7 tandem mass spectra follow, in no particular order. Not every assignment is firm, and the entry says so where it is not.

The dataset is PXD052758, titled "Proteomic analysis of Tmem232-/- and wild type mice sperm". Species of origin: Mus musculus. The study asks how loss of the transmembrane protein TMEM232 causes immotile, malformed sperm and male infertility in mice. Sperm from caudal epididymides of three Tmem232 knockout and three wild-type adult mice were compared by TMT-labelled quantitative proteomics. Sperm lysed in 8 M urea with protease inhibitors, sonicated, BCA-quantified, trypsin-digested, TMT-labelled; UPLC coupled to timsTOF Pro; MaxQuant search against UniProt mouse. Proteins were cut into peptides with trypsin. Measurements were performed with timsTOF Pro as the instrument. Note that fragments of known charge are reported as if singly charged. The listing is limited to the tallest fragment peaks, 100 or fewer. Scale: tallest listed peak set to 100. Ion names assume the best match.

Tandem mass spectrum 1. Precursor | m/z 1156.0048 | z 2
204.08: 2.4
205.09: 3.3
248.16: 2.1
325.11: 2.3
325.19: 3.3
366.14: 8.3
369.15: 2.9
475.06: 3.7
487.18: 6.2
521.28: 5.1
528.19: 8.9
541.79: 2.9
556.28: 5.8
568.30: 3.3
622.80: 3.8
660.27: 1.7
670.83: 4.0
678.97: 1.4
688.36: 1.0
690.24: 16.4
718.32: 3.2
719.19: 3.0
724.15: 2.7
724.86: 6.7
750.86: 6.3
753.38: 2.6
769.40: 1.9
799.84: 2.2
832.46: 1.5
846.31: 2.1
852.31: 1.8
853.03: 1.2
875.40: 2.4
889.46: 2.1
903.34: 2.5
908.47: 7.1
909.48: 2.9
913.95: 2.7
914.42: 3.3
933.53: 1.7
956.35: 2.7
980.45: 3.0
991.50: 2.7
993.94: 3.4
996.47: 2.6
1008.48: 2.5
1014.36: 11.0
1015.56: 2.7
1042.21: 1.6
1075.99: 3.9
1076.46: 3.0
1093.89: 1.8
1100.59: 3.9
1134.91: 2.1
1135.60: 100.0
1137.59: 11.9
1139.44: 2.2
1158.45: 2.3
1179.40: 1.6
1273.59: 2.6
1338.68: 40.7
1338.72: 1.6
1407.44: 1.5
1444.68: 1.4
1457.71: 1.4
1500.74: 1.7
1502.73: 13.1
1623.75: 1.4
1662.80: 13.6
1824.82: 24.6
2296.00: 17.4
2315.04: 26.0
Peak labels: none made
Call: none found

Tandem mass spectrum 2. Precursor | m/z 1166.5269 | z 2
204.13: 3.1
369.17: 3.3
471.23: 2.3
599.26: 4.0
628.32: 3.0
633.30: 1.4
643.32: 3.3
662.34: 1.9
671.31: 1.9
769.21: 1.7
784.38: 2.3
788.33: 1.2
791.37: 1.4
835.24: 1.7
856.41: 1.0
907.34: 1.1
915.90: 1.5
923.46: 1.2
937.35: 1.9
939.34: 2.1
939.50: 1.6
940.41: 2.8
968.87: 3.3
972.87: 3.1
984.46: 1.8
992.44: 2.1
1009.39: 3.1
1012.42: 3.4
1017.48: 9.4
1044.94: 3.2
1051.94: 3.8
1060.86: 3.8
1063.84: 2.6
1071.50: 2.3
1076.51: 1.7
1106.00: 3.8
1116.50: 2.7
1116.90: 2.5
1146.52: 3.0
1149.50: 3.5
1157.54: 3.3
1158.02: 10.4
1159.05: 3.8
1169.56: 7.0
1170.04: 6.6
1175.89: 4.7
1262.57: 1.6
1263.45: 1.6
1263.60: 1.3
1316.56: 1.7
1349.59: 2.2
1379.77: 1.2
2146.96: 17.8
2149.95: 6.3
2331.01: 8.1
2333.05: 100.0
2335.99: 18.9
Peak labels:
| m/z | ion |
|---|---|
| 204.13 | y2 +GK |
| 856.41 | b9 |
| 984.46 | b10 +Q |
| 1071.50 | b11 +S |
| 1316.56 | b14 +GGM |
| 1157.54 | parent-H2O++ |
| 1158.02 | parent-NH3++ |
Call: SVPVDSAEAQSGGMPEETLENGK [low]

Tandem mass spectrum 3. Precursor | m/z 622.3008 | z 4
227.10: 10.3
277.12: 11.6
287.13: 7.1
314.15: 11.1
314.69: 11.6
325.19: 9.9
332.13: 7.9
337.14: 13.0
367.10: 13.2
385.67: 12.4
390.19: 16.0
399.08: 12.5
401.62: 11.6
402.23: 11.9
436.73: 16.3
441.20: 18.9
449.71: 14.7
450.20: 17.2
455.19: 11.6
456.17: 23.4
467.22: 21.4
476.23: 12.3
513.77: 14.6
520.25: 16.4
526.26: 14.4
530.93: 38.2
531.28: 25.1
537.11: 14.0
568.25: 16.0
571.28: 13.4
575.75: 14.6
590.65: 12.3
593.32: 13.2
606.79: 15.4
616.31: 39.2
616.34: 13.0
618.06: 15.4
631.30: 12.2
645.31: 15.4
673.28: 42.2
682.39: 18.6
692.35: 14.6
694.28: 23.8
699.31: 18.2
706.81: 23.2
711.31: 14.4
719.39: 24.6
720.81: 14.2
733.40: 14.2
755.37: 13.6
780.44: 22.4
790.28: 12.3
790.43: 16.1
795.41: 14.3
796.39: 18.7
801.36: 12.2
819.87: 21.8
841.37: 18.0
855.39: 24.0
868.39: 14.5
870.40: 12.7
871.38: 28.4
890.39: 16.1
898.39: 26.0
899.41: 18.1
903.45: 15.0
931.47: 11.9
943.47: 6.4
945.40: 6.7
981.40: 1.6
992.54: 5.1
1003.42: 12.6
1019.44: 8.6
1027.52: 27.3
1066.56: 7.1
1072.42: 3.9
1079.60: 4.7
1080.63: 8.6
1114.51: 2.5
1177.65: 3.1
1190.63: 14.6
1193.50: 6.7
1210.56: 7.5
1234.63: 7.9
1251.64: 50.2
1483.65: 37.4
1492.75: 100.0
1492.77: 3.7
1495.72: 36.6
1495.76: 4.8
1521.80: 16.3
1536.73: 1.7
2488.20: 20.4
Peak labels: none made
Call: unidentified

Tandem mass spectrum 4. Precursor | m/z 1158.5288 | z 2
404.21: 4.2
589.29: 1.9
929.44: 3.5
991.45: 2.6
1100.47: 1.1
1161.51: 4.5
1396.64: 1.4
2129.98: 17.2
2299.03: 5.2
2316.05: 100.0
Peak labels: none made
Call: unidentified

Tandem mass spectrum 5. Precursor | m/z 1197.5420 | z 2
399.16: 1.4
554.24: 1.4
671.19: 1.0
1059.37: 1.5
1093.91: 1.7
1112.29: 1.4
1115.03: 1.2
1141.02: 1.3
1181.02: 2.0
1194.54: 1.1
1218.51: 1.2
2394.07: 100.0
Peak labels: none made
Call: no peptide assigned

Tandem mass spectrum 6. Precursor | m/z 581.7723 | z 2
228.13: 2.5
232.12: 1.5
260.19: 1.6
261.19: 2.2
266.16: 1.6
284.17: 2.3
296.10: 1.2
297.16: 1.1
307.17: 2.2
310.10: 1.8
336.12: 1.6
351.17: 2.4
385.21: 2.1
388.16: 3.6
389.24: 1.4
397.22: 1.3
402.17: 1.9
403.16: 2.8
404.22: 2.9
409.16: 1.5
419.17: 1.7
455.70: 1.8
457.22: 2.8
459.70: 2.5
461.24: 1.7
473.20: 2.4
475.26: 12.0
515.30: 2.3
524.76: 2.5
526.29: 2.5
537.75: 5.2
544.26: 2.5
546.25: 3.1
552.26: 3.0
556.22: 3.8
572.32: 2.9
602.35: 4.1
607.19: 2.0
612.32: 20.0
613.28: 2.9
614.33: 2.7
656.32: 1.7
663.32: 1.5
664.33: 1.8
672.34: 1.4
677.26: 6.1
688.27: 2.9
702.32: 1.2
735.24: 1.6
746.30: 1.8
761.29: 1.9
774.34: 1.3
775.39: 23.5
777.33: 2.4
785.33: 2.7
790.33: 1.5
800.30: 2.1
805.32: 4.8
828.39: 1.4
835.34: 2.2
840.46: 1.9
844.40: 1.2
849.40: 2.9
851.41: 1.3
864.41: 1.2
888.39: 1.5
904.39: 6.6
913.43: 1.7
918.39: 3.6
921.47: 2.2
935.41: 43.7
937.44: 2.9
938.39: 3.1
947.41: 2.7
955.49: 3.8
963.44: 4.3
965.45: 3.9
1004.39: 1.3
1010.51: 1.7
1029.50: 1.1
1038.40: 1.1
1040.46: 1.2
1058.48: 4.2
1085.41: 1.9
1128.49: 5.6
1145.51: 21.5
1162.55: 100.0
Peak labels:
| m/z | ion |
|---|---|
| 404.22 | y3 +QTR |
| 475.26 | y4 +A |
| 612.32 | y5 +H |
| 775.39 | y6 +Y |
| 935.41 | y7 +C[+57.0215] |
| 524.76 | y8++ +L |
| 388.16 | b3 +NLC[+57.0215] |
| 918.39 | y7-NH3 |
| 459.70 | y7-NH3++ |
Call: NLC[+57.0215]YHAQTR [fairly high]
Share of listed intensity explained: 27%
Bonds covered: 6 of 8
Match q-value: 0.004

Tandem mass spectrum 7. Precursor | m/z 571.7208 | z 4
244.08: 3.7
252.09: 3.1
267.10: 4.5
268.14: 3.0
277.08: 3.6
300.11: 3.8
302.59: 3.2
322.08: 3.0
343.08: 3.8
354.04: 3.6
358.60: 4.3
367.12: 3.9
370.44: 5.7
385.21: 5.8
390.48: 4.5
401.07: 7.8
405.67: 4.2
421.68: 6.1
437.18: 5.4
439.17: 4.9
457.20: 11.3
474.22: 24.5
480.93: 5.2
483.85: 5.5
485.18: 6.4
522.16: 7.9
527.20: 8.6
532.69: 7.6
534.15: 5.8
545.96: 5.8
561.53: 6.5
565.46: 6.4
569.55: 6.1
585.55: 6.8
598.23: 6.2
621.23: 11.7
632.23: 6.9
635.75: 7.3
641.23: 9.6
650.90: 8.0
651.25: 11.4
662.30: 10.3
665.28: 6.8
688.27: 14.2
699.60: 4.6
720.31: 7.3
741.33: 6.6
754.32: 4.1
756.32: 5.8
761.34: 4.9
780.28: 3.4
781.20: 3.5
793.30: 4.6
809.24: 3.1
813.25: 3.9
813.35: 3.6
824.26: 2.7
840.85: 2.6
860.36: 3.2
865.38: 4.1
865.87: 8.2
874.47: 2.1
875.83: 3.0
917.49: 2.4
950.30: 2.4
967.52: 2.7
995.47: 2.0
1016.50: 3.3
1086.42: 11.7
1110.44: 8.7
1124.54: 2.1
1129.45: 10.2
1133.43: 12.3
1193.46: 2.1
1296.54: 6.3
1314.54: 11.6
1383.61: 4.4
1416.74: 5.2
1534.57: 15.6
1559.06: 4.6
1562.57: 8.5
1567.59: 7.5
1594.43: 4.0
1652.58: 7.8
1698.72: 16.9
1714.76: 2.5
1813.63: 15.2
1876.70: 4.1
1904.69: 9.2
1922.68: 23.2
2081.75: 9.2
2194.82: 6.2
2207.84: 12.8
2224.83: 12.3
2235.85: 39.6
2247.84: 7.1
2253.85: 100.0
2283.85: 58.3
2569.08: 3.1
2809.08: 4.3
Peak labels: none made
Call: unidentified